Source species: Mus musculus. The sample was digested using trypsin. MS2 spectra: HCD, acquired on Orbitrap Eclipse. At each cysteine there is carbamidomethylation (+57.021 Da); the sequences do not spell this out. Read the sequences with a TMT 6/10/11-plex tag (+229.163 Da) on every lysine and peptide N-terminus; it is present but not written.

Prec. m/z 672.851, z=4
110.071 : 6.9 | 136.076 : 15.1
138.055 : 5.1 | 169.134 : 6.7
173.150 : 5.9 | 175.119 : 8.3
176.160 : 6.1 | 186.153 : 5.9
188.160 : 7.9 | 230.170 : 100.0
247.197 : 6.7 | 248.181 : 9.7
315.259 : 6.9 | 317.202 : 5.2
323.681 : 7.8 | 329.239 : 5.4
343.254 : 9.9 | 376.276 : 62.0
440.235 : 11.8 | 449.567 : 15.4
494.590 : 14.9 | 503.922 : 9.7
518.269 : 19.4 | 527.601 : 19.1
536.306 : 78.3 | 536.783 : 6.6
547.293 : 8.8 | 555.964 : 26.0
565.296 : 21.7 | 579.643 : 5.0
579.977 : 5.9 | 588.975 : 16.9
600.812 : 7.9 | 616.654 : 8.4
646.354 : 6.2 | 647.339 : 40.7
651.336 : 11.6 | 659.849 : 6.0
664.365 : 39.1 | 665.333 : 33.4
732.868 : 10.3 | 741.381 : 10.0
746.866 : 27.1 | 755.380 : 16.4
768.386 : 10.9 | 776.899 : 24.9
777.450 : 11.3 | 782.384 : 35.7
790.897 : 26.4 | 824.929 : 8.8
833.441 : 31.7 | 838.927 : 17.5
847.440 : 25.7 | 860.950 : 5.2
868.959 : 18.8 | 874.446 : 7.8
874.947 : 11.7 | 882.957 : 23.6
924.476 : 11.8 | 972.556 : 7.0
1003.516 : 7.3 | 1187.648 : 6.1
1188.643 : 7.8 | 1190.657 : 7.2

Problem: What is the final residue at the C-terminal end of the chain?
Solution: K, lysine.

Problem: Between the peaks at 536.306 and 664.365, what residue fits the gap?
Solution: A difference of 128.059 is observed; it matches glutamine (Q), residue mass 128.059.

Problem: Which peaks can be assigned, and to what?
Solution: 376.28 y1; 536.31 y2; 664.37 y3; 777.45 y4; 317.20 b1; 547.29 b3; 449.57 b9³⁺; 755.38 b10²⁺; 503.92 b10³⁺; 790.90 b11²⁺; 527.60 b11³⁺; 847.44 b12²⁺; 565.30 b12³⁺; 882.96 b13²⁺; 588.98 b13³⁺; 646.35 y3-H2O; 647.34 y3-NH3; 536.78 b7-NH3²⁺; 600.81 b8-NH3²⁺; 665.33 b9-NH3²⁺; 746.87 b10-NH3²⁺; 782.38 b11-NH3²⁺; 838.93 b12-NH3²⁺; 874.45 b13-NH3²⁺; 136.08 Y immonium; 230.17 whole tag; 874.95 b13-NH3²⁺ iso1

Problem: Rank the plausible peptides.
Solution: {"STERETRQEYALAM(ox)IQCK": 0.99}

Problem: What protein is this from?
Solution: V-type proton ATPase subunit H (Atp6v1h, Q8BVE3), residues 296 to 313.

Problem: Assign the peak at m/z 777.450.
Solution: The peak at m/z 777.450 is the ion y4, which here means the last 4 residues (IQCK), charge 1+.

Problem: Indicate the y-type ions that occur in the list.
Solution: y1, y2, y3 and y4.

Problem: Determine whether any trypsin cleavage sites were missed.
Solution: The sequence shows 2: after R4 and R7.